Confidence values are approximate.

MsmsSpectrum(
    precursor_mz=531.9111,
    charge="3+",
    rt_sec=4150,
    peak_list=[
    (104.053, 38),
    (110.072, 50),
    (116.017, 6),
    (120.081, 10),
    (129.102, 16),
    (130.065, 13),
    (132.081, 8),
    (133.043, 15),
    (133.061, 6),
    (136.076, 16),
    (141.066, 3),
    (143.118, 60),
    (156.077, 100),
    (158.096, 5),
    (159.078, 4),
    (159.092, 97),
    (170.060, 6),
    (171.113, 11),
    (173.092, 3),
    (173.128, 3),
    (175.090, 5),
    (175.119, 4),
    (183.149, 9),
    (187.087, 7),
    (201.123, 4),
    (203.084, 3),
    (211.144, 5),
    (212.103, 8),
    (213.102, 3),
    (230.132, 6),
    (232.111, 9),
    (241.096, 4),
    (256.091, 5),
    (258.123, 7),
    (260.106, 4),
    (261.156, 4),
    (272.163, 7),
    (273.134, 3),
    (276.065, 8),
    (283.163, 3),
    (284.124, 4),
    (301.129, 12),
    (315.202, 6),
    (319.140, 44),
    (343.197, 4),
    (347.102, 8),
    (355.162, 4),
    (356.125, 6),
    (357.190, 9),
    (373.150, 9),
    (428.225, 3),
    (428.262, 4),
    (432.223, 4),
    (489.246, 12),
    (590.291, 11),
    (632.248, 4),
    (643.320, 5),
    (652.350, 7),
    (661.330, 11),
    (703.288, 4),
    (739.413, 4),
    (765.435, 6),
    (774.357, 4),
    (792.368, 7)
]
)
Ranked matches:
1) GLWADC(cam)VMATGLYH [0.99]
Modified residues: carbamidomethylation on C6
Theoretical neutral mass: 1592.7116 Da
Intensity explained: 76%
Bonds covered: 11 of 13
From protein: Claudin-11 (Cldn11, Q60771)
Order not shown by the fragments: G1-L2, D5-C6
Peak annotations: 156.077 -> y1 | 319.140 -> y2 | 432.223 -> y3 | 489.246 -> y4 | 590.291 -> y5 | 661.330 -> y6 | 792.368 -> y7 | 171.113 -> b2 | 357.190 -> b3 | 428.225 -> b4 | 703.288 -> b6 | 301.129 -> y2-H2O | 643.320 -> y6-H2O | 774.357 -> y7-H2O | 143.118 -> a2 | 141.066 -> int TG-H2O | 159.078 -> int TG | 173.092 -> int AT | 175.090 -> int MA-CO | 203.084 -> int MA | 232.111 -> int C(cam)V-CO | 258.123 -> int WA | 260.106 -> int C(cam)V | 272.163 -> int TGL | 276.065 -> int DC(cam) | 343.197 -> int ATGL | 347.102 -> int ADC(cam) | 373.150 -> int WAD | 104.053 -> immonium M | 110.072 -> immonium H | 133.043 -> immonium C(cam) | 136.076 -> immonium Y | 159.092 -> immonium W

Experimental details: Source organism: Mus musculus. Sample conditions: strain: C57BL/6J; material: hippocampus; time: 7 days after status epilepticus induction. Proteolysis: trypsin. Analysis was carried out on Q Exactive.